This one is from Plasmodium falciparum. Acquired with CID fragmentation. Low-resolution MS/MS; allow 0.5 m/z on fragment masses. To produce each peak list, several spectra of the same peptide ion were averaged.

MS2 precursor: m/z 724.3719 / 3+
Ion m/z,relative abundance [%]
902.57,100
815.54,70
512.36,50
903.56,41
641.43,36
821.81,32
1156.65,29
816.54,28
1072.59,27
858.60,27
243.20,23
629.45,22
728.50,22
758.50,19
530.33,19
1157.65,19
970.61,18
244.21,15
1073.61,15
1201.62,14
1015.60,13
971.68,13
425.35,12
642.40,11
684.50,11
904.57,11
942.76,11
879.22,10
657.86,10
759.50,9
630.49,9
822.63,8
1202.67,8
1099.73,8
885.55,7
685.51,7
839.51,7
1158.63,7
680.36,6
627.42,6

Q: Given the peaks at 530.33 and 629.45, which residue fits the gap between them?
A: Between the peaks lies a gap of 99.12, matching valine (V), for which the residue mass is 99.07.

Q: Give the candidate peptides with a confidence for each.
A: [Acetyl]-MDKIVEVIEGLSSSESHIR 0.95

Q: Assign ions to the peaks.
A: 425.35 y3, 512.36 y4, 530.33 b4, 629.45 b5, 630.49 b5 M+1, 641.43 y5, 642.40 y5 M+1, 657.86 y12++, 728.50 y6, 758.50 b6, 759.50 b6 M+1, 815.54 y7, 816.54 y7 M+1, 821.81 y15++, 839.51 b7-H2O, 885.55 y8-NH3, 902.57 y8, 903.56 y8 M+1, 942.76 b17++, 970.61 b8, 971.68 b8 M+1, 1015.60 y9, 1072.59 y10, 1073.61 y10 M+1, 1099.73 b9, 1156.65 b10, 1157.65 b10 M+1, 1201.62 y11, 1202.67 y11 M+1

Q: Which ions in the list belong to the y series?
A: y3, y4, y5, y6, y7, y8, y9, y10, y11, y12 and y15.

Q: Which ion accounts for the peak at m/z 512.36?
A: m/z 512.36: y4, the last 4 residues (SHIR), charge 1+.

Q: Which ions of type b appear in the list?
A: b4, b5, b6, b8, b9, b10 and b17.